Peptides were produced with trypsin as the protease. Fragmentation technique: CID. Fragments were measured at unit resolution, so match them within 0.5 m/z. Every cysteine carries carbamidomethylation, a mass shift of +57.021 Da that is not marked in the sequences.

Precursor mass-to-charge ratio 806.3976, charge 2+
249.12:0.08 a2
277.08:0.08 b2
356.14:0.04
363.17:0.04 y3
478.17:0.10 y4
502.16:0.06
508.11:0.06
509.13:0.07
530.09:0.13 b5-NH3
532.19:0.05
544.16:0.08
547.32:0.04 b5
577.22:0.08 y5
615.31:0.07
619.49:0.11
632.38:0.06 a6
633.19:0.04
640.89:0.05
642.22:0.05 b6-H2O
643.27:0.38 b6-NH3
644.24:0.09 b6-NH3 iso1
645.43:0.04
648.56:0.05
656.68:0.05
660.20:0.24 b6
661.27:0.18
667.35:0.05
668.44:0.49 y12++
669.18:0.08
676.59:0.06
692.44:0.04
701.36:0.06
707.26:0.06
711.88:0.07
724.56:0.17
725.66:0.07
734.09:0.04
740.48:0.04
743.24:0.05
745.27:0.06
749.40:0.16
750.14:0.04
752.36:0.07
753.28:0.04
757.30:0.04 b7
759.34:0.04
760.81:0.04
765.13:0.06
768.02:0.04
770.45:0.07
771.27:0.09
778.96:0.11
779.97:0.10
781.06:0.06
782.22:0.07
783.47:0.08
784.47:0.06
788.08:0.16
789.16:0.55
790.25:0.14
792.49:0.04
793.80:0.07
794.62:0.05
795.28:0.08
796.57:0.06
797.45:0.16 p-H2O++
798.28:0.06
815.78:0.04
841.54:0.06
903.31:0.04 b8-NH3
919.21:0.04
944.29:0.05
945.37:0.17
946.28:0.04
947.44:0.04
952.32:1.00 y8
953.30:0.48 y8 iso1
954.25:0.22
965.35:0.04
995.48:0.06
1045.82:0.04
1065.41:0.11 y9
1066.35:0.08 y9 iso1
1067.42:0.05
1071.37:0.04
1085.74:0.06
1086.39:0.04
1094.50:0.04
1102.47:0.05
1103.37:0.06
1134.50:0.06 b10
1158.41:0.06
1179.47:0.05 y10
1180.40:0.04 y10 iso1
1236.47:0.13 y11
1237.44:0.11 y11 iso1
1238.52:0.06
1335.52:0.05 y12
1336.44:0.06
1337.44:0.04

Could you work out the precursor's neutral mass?
Using (m/z − 1.00728) × 2, the mass is 1610.781 Da.

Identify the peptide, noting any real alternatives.
LYVGNLPYDVDSEK [0.99]